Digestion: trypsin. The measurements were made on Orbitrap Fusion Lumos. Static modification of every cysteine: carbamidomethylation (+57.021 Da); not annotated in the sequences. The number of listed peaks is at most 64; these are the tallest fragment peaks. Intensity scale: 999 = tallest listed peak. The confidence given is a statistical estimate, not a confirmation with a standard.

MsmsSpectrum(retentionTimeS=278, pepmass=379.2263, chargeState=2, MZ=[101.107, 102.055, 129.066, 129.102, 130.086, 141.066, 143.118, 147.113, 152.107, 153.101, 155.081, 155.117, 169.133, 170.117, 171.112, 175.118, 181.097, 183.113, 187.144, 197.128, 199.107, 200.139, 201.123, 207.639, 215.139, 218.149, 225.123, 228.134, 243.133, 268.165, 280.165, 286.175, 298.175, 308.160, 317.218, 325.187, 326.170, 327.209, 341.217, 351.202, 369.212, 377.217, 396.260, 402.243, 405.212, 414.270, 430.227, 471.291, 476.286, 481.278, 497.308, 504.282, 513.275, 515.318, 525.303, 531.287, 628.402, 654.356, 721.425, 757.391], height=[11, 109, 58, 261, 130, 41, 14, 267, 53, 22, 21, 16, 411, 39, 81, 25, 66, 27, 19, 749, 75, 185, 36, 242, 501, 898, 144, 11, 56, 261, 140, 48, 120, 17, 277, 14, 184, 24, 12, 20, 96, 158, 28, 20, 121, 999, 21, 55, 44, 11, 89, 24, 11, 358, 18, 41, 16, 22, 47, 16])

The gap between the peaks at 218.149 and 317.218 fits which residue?
Observed difference: 99.069. Matching residue: valine (V). Residue mass: 99.068.

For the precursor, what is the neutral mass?
756.438 Da, where the mass equals 2 times (m/z − 1.00728).

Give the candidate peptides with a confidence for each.
ELTPVAK
How sure: 99%

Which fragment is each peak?
147.11 is y1, 218.15 is y2, 317.22 is y3, 414.27 is y4, 207.64 is y4^2, 515.32 is y5, 628.40 is y6, 243.13 is b2, 129.10 is y1-H2O, 130.09 is y1-NH3, 200.14 is y2-H2O, 201.12 is y2-NH3, 396.26 is y4-H2O, 497.31 is y5-H2O, 225.12 is b2-H2O, 326.17 is b3-H2O, 102.06 is a1, 215.14 is a2, 143.12 is int. VA-CO, 169.13 is int. PV-CO, 171.11 is int. VA, 181.10 is int. TP-H2O, 197.13 is int. PV, 199.11 is int. TP, 268.17 is int. PVA, 280.17 is int. TPV-H2O, 298.18 is int. TPV, 369.21 is int. TPVA, 101.11 is immonium K

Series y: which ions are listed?
y1, y2, y3, y4, y5 and y6.

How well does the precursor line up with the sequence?
The mass error is -0.1 ppm, as the calculated m/z is 379.2264.

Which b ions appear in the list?
b2.